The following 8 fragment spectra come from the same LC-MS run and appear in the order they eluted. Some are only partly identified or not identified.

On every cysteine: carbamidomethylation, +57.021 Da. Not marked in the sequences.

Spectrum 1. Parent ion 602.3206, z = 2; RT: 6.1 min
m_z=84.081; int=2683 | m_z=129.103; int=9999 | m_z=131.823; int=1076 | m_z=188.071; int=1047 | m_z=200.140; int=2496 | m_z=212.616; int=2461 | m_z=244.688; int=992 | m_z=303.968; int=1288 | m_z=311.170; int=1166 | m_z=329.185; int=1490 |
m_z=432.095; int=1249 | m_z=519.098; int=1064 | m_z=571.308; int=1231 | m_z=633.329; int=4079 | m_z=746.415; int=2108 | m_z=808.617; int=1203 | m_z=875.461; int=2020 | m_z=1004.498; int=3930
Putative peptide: AKEELGEGSRK (probable, 90%)
Annotation: 84.081 immonium K-17 | 129.103 y1-18 | 200.140 b2 | 311.170 b3-18 | 329.185 b3 | 571.308 b5 | 633.329 y6 | 746.415 y7 | 875.461 y8 | 1004.498 y9

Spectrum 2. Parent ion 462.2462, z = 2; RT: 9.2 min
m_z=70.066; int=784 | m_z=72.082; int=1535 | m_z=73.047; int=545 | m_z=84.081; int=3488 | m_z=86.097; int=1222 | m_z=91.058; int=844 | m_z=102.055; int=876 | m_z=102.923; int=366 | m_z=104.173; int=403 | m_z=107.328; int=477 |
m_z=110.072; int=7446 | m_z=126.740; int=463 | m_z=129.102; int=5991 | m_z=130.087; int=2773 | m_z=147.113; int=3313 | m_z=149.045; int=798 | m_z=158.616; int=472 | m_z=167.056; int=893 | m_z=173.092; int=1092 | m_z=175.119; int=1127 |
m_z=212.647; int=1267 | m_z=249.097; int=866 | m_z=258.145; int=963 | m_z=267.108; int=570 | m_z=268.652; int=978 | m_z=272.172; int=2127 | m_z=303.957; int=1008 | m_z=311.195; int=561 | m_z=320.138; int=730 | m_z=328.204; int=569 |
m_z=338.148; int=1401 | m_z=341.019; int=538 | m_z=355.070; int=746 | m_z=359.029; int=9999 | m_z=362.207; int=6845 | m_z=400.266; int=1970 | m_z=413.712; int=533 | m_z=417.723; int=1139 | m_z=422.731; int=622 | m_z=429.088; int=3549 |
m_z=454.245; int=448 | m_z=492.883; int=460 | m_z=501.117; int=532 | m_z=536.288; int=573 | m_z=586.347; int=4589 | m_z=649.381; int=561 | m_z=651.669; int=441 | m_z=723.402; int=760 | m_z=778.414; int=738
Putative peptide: AEHWKPR (confident, 99%)
Annotation: 70.066 immonium P | 84.081 immonium K-17 | 102.055 immonium E | 110.072 immonium H | 173.092 a2 | 175.119 y1 | 272.172 y2 | 320.138 b3-18 | 338.148 b3 | 362.207 y5^2+ | 400.266 y3 | 417.723 y6-18^2+ | 586.347 y4 | 723.402 y5

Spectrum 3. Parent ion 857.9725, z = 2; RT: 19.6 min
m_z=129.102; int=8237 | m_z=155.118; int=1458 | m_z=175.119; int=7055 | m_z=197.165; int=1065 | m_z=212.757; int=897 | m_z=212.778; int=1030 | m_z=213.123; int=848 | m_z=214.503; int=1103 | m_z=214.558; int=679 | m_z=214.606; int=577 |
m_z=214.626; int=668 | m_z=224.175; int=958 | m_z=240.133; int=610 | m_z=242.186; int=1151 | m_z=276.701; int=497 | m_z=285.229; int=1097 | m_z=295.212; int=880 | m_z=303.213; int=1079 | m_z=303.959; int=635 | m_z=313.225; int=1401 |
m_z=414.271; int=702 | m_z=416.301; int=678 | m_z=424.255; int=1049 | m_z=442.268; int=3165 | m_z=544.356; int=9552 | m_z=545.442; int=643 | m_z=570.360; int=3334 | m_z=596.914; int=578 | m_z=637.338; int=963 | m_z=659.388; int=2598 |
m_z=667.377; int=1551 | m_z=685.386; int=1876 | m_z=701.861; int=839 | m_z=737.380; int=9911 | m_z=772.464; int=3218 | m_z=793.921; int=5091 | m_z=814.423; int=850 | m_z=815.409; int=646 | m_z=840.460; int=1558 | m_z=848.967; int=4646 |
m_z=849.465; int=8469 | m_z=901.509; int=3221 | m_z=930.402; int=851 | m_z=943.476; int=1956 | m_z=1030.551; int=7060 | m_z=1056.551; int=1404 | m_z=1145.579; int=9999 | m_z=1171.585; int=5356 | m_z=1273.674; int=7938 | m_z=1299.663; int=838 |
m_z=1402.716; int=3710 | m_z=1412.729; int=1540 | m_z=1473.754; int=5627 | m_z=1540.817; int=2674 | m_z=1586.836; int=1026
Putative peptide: HHTVLPYHWQIKR (possible, 40%) or FGIGPPAETIQRTTAR (unlikely, 15%)
The evidence is split between these peptides.
Annotation for the first candidate: 175.119 y1 | 303.213 y2 | 416.301 y3 | 544.356 y4 | 667.377 b6-18 | 685.386 b6 | 848.967 precursor-18^2+ | 849.465 precursor-17^2+ | 1030.551 y7 | 1171.585 b9 | 1299.663 b10 | 1412.729 b11 | 1540.817 b12

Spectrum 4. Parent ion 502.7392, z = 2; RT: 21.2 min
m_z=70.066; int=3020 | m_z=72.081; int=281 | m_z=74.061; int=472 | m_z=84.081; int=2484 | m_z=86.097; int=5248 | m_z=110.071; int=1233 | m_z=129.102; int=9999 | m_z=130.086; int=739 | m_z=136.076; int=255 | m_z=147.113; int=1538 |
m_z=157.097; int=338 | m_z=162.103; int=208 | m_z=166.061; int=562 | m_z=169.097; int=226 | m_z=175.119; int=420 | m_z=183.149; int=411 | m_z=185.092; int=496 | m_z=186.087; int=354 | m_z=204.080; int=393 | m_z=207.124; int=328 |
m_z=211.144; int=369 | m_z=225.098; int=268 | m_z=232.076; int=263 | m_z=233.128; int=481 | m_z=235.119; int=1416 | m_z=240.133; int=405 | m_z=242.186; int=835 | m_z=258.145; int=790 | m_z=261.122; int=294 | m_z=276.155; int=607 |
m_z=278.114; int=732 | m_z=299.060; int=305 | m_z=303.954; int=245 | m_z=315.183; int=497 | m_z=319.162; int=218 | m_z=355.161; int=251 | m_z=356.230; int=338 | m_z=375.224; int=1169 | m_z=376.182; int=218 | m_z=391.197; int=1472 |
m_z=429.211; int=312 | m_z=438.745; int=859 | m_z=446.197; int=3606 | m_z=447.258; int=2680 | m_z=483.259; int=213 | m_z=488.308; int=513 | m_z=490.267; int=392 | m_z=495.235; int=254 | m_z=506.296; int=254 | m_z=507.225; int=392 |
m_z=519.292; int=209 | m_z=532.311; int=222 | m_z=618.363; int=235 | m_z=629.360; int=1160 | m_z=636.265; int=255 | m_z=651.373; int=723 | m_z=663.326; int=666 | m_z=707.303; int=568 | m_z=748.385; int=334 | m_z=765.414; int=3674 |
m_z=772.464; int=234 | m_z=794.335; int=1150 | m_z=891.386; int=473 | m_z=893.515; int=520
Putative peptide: IPSAEMNDK (confident, 99%)
Annotation: 70.066 immonium P | 84.081 immonium K-17 | 86.097 immonium L/I | 129.102 y1-18 | 130.086 y1-17 | 147.113 y1 | 183.149 a2 | 211.144 b2 | 376.182 y3 | 446.197 y8^2+ | 507.225 y4 | 636.265 y5 | 707.303 y6 | 794.335 y7 | 891.386 y8
Likely also present: PHPYPALTPEQKK (3+, m/z 502.61): 235.119 b2 | 495.235 b4 | 532.311 y4 | 629.360 y5 | 663.326 b6

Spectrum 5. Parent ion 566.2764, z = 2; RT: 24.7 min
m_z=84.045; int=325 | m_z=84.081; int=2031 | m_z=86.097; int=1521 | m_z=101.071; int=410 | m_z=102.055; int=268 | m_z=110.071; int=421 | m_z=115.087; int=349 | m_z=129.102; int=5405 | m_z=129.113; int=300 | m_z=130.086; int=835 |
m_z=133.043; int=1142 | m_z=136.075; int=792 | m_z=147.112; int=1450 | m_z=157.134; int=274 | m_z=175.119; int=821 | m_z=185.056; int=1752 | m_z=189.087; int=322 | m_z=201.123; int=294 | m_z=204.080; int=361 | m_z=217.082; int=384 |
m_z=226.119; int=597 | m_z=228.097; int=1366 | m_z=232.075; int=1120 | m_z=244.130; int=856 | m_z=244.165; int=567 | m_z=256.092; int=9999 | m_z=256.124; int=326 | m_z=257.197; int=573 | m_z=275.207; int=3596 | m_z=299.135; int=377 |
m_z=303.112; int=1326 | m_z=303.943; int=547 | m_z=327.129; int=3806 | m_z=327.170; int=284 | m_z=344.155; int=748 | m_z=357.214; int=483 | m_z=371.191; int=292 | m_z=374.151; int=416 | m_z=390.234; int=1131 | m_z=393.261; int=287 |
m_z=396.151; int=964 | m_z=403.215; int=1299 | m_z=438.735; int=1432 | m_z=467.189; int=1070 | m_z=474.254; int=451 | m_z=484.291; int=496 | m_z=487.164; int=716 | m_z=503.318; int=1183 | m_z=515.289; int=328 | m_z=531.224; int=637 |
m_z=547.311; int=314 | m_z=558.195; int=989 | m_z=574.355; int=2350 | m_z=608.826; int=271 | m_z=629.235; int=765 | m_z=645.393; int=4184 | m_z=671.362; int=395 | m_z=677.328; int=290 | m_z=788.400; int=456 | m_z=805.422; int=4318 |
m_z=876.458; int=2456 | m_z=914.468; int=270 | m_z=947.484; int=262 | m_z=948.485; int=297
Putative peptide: TNQICVGDPK (probable, 90%)
Annotation: 84.045 immonium Q-17 | 84.081 immonium K-17 | 86.097 immonium L/I | 101.071 immonium Q | 129.102 y1-18 | 130.086 y1-17 | 133.043 immonium C(cam) | 147.112 y1 | 244.165 y2 | 327.129 b3-17 | 344.155 b3 | 515.289 y5 | 788.400 y7

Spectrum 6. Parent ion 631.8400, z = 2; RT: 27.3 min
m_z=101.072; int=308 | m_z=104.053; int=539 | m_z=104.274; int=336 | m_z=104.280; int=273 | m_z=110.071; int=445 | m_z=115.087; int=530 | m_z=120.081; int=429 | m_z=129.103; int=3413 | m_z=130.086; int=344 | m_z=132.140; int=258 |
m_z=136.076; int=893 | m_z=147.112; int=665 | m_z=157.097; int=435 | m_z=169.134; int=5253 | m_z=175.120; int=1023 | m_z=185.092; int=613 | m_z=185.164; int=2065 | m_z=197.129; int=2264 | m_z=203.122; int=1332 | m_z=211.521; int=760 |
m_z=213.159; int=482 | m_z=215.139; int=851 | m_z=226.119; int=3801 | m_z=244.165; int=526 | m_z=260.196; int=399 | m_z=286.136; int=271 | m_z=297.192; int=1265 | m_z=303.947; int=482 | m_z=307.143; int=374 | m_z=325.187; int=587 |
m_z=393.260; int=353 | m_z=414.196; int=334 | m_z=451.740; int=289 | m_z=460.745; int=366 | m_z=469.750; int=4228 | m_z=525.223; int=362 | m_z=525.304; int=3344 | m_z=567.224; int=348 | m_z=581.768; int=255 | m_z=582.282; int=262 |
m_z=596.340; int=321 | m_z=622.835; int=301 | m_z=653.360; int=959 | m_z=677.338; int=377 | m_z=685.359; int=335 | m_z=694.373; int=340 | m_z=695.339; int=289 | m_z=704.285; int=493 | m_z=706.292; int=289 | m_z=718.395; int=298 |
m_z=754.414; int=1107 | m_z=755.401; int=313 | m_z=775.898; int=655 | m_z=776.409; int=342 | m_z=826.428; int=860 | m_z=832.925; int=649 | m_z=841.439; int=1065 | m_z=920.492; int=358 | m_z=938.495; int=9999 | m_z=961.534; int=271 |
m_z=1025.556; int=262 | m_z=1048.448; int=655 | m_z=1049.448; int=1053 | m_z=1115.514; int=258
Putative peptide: GAPVPSTGAPPSPK (confident, 99%)
Annotation: 101.072 a2 | 129.103 y1-18 | 130.086 y1-17 | 147.112 y1 | 157.097 int PS-28 | 169.134 int PV-28 | 185.092 int PS | 197.129 int PV | 226.119 b3 | 244.165 y2 | 297.192 a4 | 325.187 b4 | 414.196 int PSTGA | 460.745 y10-18^2+ | 469.750 y10^2+ | 525.304 y5 | 596.340 y6 | 622.835 precursor-18^2+ | 653.360 y7 | 754.414 y8 | 841.439 y9 | 920.492 y10-18 | 938.495 y10

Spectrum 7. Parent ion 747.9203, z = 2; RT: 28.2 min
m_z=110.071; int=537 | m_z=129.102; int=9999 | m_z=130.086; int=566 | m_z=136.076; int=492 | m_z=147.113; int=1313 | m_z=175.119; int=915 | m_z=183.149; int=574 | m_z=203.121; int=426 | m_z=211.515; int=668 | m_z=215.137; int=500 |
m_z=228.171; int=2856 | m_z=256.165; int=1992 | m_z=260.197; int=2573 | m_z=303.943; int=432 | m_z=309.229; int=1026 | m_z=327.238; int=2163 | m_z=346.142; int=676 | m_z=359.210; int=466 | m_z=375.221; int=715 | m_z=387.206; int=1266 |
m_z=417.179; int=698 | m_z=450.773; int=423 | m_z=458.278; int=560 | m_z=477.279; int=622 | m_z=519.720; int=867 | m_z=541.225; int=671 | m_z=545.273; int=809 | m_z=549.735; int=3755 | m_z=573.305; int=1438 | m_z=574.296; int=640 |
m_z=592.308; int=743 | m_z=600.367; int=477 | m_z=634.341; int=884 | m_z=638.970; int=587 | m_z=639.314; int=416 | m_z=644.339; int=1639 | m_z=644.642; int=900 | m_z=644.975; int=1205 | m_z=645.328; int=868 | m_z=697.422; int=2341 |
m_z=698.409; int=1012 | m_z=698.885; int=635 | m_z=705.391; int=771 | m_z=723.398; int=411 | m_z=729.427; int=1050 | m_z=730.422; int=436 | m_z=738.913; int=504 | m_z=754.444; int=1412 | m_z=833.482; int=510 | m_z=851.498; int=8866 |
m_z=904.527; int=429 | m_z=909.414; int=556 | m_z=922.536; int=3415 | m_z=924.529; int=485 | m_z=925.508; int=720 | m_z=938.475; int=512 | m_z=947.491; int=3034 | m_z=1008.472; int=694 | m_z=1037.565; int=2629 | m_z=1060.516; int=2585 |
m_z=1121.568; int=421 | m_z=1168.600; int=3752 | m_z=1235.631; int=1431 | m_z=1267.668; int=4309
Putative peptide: VKVMDAPGPPKDLK (confident, 99%)
Annotation: 129.102 y1-18 | 130.086 y1-17 | 147.113 y1 | 228.171 b2 | 260.197 y2 | 309.229 b3-18 | 327.238 b3 | 346.142 int VMD | 359.210 int KVM | 375.221 y3 | 417.179 int VMDA | 458.278 b4 | 477.279 int PGPPK | 573.305 b5 | 592.308 int PGPPKD | 600.367 y5 | 634.341 y12^2+ | 644.339 b6 | 697.422 y6 | 738.913 precursor-18^2+ | 754.444 y7 | 833.482 y8-18 | 851.498 y8 | 904.527 y9-18 | 922.536 y9 | 1037.565 y10 | 1168.600 y11 | 1235.631 b12 | 1267.668 y12

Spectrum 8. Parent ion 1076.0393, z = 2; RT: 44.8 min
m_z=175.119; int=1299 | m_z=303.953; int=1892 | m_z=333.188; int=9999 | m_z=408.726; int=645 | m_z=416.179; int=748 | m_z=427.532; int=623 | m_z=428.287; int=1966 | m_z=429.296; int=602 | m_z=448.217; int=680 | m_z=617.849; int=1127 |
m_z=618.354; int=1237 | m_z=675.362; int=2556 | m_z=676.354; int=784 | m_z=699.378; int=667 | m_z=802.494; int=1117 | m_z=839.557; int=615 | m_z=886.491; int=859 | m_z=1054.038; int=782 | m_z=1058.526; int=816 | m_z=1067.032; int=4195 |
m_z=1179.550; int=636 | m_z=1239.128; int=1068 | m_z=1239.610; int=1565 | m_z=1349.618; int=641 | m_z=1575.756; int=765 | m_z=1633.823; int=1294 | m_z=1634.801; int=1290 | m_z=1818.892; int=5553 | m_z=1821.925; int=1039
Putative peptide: GTQEITGDDRFELIKDGTR (probable, 90%)
Annotation: 175.119 y1 | 333.188 y3 | 416.179 b4 | 448.217 y4 | 617.849 y10^2+ | 618.354 y10^2+ isotope | 675.362 y11^2+ | 1067.032 precursor-18^2+ | 1349.618 b12 | 1575.756 b14 | 1818.892 b16

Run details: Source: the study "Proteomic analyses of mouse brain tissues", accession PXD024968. Organism: Mus musculus. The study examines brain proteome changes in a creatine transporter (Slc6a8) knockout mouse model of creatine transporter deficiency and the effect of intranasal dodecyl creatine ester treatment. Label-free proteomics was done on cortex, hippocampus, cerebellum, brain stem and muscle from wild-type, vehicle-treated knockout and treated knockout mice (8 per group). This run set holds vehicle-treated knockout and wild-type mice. The digesting enzyme was trypsin. Instrument and fragmentation method: Q Exactive HF, HCD.